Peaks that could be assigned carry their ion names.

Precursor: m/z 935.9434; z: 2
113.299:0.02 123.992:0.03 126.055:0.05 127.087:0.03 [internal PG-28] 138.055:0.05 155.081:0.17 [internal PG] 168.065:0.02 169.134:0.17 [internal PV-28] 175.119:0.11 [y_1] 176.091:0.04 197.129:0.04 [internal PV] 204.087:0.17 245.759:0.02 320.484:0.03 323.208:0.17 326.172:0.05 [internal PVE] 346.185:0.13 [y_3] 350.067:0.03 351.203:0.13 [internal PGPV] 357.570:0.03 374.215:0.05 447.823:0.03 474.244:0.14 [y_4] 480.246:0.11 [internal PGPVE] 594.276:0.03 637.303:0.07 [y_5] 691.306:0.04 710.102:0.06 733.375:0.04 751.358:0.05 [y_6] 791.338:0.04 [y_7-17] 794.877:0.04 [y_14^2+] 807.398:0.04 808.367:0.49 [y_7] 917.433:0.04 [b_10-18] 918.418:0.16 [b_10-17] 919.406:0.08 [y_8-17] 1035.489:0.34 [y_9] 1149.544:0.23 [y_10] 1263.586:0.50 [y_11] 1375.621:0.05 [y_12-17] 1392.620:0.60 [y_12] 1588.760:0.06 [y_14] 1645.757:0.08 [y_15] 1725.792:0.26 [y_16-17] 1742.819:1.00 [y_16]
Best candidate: GAPGPVENNVQGNYQGNR
Estimated confidence: 99%
Modified residues: none
Formula: C77H119N27O28
Precursor mass error: +0.2 ppm
Protein: TAR DNA-binding protein 43 (LOC409065, A0A7M7R6M1)
Protein's organism: Apis mellifera
Neutral mass: 1869.872 Da
Order not fixed by the main ion series: G1-A2, P5-V6, V10-Q11, G16-N17

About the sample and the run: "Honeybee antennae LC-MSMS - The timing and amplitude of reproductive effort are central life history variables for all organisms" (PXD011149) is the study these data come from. The material is from Apis mellifera. The proteins were cleaved with trypsin. Mass spectrometer: Q Exactive.